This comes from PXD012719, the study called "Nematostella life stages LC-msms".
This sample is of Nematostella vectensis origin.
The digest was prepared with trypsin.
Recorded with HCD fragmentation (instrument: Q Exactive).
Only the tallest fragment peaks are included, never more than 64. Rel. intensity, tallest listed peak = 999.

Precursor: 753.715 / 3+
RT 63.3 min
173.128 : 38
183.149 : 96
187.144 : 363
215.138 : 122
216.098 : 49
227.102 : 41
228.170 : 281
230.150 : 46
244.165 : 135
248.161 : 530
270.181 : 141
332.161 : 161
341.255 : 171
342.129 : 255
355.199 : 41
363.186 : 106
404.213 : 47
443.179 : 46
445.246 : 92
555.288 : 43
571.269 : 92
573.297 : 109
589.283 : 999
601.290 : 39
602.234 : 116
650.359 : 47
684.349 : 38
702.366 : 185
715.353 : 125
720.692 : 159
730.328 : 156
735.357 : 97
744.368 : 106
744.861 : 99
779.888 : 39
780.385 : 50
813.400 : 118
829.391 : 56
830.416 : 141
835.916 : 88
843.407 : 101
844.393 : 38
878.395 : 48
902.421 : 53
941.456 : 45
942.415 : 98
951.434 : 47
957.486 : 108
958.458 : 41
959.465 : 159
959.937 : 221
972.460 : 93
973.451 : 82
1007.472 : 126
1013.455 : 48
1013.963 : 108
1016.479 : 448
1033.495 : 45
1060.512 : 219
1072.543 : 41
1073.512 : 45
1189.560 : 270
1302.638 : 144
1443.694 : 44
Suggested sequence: VKIDDEEKIETEQLPEDTK (99%)
Formula: C96H159N23O39
Calculated mass: 2258.1166 Da
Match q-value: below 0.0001
Protein: Nucleosome assembly protein 1-like 1 (NEMVEDRAFT_v1g236778, A7RZK7)
Precursor neutral mass: 2258.123 Da
Residues whose order the peaks leave open: D5-E6, P15-E16, T18-K19
Peak annotations: 248.161 (y2 +TK), 363.186 (y3 +D), 589.283 (y5 +PE), 702.366 (y6 +L), 830.416 (y7 +Q), 959.465 (y8 +E), 1060.512 (y9 +T), 1189.560 (y10 +E), 1302.638 (y11 +I), 780.385 (y13(2+) +EK), 902.421 (y15(2+) +DE), 959.937 (y16(2+) +D), 1016.479 (y17(2+) +I), 720.692 (y18(3+) +K), 228.170 (b2 +VK), 341.255 (b3 +I), 829.391 (b7), 957.486 (b8 +K), 715.353 (b12(2+)), 835.916 (b14(2+) +QL), 230.150 (y2-H2O), 571.269 (y5-H2O), 684.349 (y6-H2O), 813.400 (y7-NH3), 941.456 (y8-H2O), 951.434 (y16-NH3(2+)), 1007.472 (y17-H2O(2+)), 227.102 (PE internal), 342.129 (PED internal), 443.179 (PEDT internal)